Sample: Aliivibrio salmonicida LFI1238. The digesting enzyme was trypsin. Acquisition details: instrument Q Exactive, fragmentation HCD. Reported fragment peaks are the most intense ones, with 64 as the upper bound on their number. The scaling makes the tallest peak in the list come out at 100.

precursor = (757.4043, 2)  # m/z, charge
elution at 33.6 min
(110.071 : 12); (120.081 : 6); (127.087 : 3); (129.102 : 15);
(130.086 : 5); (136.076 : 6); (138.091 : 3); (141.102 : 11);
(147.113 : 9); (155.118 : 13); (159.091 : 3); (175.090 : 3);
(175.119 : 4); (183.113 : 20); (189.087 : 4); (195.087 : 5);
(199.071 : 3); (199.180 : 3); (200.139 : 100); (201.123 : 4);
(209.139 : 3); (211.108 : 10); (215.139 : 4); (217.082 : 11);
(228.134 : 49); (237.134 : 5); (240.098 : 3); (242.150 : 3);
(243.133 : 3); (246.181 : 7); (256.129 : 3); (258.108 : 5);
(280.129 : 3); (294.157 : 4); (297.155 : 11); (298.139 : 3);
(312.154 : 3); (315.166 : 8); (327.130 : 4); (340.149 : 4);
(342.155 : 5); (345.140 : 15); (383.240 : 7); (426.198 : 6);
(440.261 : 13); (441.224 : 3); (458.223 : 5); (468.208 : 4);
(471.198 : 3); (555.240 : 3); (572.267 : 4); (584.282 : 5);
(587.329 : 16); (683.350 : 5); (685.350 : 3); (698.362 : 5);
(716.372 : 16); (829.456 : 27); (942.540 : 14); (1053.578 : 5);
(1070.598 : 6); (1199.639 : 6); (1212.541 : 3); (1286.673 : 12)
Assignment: NLSEQIIEFGHVK
Reliability: 99%
Matched intensity: 86% | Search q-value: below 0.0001 | Protein: peptidase Do (VSAL_I2667, B6ELY8) | Location: 253-265 | Organism: Aliivibrio salmonicida
Ions assigned: 110.071: imm(H), 120.081: imm(F), 129.102: y1-H2O, 130.086: y1-NH3, 147.113: y1, 183.113: internal-LS-H2O, 189.087: internal-SE-CO, 195.087: internal-GH, 199.071: internal-SE-H2O, 200.139: a2, 201.123: internal-LS, 209.139: internal-HV-CO, 211.108: b2-NH3, 215.139: internal-IE-CO, 217.082: internal-SE, 228.134: b2, 237.134: internal-HV, 240.098: internal-EQ-H2O, 242.150: internal-QI, 243.133: internal-IE, 246.181: y2, 258.108: internal-EQ, 294.157: internal-GHV, 297.155: b3-H2O, 298.139: b3-NH3, 315.166: b3, 327.130: internal-SEQ-H2O, 342.155: internal-FGH, 345.140: internal-SEQ, 383.240: y3, 426.198: b4-H2O, 440.261: y4, 441.224: internal-FGHV, 458.223: internal-LSEQ, 471.198: internal-EFGH, 555.240: b5-NH3, 572.267: b5, 587.329: y5, 685.350: b6, 698.362: y6-H2O, 716.372: y6, 829.456: y7, 942.540: y8, 1053.578: y9-NH3, 1070.598: y9, 1199.639: y10, 1286.673: y11